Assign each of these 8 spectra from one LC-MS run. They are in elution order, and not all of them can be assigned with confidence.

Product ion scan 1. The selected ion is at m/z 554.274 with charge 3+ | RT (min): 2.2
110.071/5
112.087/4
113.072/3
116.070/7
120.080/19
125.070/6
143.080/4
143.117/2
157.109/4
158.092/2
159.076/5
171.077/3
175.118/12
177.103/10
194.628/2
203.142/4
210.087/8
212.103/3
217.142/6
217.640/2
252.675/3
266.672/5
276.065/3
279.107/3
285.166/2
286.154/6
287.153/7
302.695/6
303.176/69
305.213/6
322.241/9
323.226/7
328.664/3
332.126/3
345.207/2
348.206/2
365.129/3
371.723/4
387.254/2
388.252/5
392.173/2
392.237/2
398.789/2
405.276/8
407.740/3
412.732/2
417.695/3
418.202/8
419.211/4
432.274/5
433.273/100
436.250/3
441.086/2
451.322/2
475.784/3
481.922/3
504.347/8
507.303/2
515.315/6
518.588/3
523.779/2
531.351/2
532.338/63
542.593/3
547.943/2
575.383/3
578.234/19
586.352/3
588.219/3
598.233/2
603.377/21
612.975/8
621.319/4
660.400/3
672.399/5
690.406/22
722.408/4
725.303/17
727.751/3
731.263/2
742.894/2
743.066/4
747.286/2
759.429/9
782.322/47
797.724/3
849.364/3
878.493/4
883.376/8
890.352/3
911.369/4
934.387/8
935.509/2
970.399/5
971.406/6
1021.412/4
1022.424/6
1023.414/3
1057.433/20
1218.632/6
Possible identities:
1. (+304.21)-QVASSTGFC(+57.02)DQR via the M+1 peak (99%)
Matched intensity: 68% | Observed mass: 1659.800 Da (M+1 peak)
Ions assigned:
112.087  immonium R-NH3
120.080  immonium F
157.109  y1-H2O
158.092  y1-NH3
159.076  int. AS
175.118  y1
276.065  int. C(+57.02)D
285.166  y2-H2O
286.154  y2-NH3
303.176  y2
305.213  tag ion
365.129  int. GFC(+57.02)
405.276  a1
418.202  y3
433.273  b1
504.347  a2
515.315  b2-NH3
532.338  b2
547.943  prec-H2O+++
575.383  a3
578.234  y4
586.352  b3-NH3
603.377  b3
672.399  b4-H2O
690.406  b4
725.303  y5
759.429  b5-H2O
782.322  y6
878.493  b6
883.376  y7
935.509  b7
970.399  y8
971.406  y8 M+1
1057.433  y9

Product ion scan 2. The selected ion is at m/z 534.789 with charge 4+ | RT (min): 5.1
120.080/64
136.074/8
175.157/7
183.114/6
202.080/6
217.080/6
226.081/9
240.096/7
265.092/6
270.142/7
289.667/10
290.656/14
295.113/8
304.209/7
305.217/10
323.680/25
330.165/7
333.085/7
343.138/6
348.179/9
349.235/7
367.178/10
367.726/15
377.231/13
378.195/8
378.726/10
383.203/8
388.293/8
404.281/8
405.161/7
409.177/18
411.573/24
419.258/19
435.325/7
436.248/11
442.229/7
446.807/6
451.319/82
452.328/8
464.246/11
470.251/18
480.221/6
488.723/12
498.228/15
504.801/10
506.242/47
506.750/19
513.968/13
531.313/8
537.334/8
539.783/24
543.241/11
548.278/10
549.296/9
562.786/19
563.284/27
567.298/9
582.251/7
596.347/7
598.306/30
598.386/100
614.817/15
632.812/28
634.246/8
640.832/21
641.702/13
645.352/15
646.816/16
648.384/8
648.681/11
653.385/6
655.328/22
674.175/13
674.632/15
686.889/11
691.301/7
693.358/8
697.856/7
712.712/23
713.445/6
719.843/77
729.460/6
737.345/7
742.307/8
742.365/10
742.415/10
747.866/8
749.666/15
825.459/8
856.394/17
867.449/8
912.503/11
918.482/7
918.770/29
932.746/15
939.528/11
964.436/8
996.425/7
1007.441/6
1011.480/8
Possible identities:
1. (+304.21)-NPENHDIANEVFK(+304.21) via the M+1 peak (99%)
Matched intensity: 38% | Observed mass: 2135.127 Da (M+1 peak)
Ions assigned:
120.080  immonium F
305.217  tag ion
349.235  y3++
419.258  b1
451.319  y1
480.221  int. NHDI
506.242  b6++
562.786  b7++
563.284  b7++ M+1
598.306  b8++
598.386  y2
645.352  b3
646.816  b9-NH3++
655.328  b9++
719.843  b10++
742.365  b4-NH3
1011.480  b6

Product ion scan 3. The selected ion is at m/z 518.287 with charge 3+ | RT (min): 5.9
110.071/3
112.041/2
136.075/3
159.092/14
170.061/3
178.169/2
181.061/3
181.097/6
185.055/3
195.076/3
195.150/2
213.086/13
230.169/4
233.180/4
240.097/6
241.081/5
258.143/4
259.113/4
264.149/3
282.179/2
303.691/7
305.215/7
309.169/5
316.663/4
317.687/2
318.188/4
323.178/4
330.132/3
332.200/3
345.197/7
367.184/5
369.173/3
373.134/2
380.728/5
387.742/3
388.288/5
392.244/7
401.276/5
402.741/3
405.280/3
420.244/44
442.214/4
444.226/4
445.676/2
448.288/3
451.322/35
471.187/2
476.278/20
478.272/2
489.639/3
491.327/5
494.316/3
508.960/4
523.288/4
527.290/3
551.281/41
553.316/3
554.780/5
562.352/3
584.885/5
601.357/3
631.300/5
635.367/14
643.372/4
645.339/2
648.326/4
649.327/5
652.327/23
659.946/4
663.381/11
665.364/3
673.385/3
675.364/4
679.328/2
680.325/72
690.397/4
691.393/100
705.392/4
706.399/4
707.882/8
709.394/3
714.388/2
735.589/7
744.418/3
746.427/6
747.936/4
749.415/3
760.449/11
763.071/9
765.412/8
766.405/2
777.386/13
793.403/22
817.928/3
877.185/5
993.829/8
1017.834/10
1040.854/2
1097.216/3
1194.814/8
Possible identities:
1. (+304.21)-DMELPT(-18.01)EK(+304.21) (60%)
2. (+304.21)-DMELPTE(-18.01)K(+304.21) (30%)
Observed mass: 1551.839 Da
Ions assigned, taking the likeliest candidate:
305.215  tag ion
332.200  y3++
380.728  y4++
392.244  a1
420.244  b1
451.322  y1
523.288  a2
551.281  b2
562.352  y2-H2O
652.327  a3
680.325  b3
760.449  y4
765.412  a4
793.403  b4

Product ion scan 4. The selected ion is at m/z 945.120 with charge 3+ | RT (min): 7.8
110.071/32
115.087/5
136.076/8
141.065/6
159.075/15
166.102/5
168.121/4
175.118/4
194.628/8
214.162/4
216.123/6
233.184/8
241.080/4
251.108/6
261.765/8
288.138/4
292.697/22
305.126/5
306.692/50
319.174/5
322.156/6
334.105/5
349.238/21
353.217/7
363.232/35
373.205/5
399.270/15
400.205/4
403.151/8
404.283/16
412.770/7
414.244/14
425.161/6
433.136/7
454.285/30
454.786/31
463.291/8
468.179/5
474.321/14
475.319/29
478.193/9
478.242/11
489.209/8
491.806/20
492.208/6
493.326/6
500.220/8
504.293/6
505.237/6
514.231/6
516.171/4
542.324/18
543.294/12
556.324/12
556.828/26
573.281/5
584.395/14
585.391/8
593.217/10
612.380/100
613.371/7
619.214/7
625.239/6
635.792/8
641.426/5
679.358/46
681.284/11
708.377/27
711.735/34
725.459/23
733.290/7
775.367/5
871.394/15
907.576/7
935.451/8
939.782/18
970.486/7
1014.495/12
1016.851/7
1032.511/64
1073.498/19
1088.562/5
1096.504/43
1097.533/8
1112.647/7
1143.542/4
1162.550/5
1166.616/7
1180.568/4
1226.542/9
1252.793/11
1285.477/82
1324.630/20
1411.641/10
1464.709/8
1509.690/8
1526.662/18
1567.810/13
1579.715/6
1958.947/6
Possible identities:
1. (+304.21)-VAHIVTGEMDSYEPGAYTEGVM(+15.99)R via the M+1 peak (99%)
Matched intensity: 49% | Observed mass: 2832.338 Da (M+1 peak)
Ions assigned:
110.071  immonium H
136.076  immonium Y
175.118  y1
305.126  y2-NH3
306.692  b3++
322.156  y2
334.105  int. MDS
363.232  b4++
404.283  b1
412.770  b5++
414.244  y4-CH4SO
433.136  int. GEMD
454.285  b6-H2O++
454.786  b6-H2O++ M+1
463.291  b6++
475.319  b2
478.242  y4
491.806  b7++
556.324  b8++
556.828  b8++ M+1
612.380  b3
679.358  b10++
725.459  b4
871.394  y7
907.576  b6-H2O
935.451  y9-CH4SO
1032.511  y10-CH4SO
1096.504  y10
1411.641  y13-CH4SO
1526.662  y14-CH4SO

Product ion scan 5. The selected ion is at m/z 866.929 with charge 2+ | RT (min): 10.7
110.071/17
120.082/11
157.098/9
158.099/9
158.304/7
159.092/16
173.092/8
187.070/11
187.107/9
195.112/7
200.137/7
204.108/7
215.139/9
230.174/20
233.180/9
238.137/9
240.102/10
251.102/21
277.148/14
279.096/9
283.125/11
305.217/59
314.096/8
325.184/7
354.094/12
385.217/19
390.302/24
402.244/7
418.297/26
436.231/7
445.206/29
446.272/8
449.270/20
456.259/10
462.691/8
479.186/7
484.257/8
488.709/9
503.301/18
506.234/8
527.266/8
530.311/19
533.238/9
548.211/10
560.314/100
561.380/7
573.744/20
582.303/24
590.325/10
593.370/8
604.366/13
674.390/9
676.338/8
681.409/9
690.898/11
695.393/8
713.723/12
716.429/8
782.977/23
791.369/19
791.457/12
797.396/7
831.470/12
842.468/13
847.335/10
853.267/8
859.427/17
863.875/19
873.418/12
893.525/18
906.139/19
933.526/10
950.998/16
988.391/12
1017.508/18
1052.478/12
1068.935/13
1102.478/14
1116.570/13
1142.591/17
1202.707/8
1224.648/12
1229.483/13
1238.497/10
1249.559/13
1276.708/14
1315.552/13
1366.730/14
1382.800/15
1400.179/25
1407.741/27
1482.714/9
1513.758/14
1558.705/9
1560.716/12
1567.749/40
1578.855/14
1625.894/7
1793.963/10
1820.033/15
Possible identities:
1. (+304.21)-IFDFDDDGTLNR via the M+1 peak (55%)
2. another sequence or form (45%)
Observed mass: 1731.843 Da (M+1 peak)
Ions assigned:
120.082  immonium F
385.217  y3-NH3
390.302  a1
402.244  y3
418.297  b1
503.301  y4
560.314  y5
1052.478  y9

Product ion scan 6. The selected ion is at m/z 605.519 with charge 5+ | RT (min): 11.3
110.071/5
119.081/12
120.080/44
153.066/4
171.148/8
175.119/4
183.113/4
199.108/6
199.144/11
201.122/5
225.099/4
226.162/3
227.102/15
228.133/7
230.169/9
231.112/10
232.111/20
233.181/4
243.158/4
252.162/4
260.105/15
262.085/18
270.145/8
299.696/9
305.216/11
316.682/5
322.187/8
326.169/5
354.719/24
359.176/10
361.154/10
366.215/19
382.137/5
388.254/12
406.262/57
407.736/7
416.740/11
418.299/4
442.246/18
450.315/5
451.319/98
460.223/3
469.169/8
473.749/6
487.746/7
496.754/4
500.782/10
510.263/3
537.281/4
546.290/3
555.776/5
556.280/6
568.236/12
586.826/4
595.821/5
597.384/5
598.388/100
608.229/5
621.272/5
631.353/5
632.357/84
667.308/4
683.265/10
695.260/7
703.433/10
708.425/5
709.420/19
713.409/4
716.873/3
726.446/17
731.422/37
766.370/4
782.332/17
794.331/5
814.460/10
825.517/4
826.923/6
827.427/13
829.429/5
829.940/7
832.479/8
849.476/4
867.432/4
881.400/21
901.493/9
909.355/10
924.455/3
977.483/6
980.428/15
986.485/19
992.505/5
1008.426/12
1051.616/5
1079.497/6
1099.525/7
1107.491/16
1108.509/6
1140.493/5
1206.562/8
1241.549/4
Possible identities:
1. (+304.21)-TPEVTC(+57.02)VVVDVSHEDPEVQFK(+304.21) via the M+1 peak (99%)
Matched intensity: 61% | Observed mass: 3022.559 Da (M+1 peak)
Ions assigned:
110.071  immonium H
120.080  immonium F
171.148  int. VV-CO
183.113  int. VT-H2O
199.108  int. PE-CO
199.144  int. VV
201.122  int. VT
225.099  int. SH
226.162  y1++
227.102  int. PE
228.133  int. VQ
232.111  int. C(+57.02)V-CO
260.105  int. C(+57.02)V
262.085  int. TC(+57.02)
299.696  y2++
305.216  tag ion
326.169  int. PEV
359.176  int. C(+57.02)VV
361.154  int. VTC(+57.02)
382.137  int. HED
406.262  b1
451.319  y1
460.223  int. VTC(+57.02)V
469.169  int. SHED
598.388  y2
632.357  b3
703.433  a4
709.420  y3-NH3
713.409  b4-H2O
716.873  y9++
726.446  y3
731.422  b4
814.460  b5-H2O
825.517  y4
832.479  b5
867.432  y12++
977.483  b15-H2O++
986.485  b15++
992.505  b6
1051.616  y6
1099.525  b17++

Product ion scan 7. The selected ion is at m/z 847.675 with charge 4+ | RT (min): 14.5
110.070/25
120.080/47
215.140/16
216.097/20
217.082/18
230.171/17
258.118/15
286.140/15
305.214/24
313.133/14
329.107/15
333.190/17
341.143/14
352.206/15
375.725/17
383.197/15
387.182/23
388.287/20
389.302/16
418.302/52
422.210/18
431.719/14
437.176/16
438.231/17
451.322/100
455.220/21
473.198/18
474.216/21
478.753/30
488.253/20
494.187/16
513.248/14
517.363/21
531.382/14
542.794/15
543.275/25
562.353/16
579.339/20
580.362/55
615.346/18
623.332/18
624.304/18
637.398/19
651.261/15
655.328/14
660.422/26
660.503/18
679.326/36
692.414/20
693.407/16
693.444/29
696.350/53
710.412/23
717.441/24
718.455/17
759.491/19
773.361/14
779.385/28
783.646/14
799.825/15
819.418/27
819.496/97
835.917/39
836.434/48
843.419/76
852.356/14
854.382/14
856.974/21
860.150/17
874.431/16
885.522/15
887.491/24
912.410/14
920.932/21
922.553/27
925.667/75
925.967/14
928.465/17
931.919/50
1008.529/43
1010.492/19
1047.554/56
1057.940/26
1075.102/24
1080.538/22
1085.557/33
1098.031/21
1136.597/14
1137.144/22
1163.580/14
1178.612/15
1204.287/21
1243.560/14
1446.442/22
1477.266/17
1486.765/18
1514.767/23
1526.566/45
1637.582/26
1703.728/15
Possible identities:
1. (+304.21)-FEDFLEDSQESQVFSGSDITQLEK(+304.21) via the M+1 peak (90%)
Matched intensity: 19% | Observed mass: 3386.671 Da (M+1 peak)
Ions assigned:
120.080  immonium F
305.214  tag ion
451.322  y1
562.353  y2-H2O
580.362  y2
693.444  y3
696.350  b3
843.419  b4
922.553  y5
1085.557  b6

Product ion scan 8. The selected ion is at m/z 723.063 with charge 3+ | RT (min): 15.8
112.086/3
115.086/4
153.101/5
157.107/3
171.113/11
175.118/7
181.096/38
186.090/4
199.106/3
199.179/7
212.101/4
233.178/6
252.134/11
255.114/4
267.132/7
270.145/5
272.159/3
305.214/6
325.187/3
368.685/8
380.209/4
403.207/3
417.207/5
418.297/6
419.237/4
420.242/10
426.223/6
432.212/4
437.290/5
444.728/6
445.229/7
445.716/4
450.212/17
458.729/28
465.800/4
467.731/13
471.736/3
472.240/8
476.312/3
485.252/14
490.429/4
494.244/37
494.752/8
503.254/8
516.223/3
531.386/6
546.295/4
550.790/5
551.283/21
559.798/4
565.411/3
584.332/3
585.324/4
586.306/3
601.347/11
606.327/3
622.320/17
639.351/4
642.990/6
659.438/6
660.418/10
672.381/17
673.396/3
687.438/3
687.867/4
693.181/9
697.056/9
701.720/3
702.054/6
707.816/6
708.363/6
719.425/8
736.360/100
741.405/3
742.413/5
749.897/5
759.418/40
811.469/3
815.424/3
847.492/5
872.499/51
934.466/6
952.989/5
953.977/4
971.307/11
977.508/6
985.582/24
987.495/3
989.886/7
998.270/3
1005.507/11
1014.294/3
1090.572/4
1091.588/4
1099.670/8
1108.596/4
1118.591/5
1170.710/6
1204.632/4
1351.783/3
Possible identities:
1. (+304.21)-DMANPTALLLSAVM(+15.99)MLR (65%)
2. (+304.21)-DMANPTALLLSAVMM(+15.99)LR (25%)
Observed mass: 2166.167 Da
Ions assigned, taking the likeliest candidate:
112.086  immonium R-NH3
157.107  y1-H2O
175.118  y1
252.134  int. PTA-H2O
270.145  int. PTA
272.159  int. LSA
305.214  tag ion
403.207  y7-H2O++
419.237  y3
420.242  b1
551.283  b2
601.347  y5-CH4SO
622.320  b3
736.360  b4
759.418  y7-CH4SO
872.499  y8-CH4SO
934.466  b6
977.508  a7
985.582  y9-CH4SO
987.495  b7-H2O
1005.507  b7
1118.591  b8

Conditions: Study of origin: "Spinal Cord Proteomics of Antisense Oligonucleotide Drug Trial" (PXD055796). Material from Homo sapiens was analysed. Sample details: run type: fraction series; material: spinal cord tissue; extract: high-pH reversed-phase peptide fraction; fraction: 62. Digested with trypsin. The instrument was Orbitrap Astral, and the fragmentation method was HCD.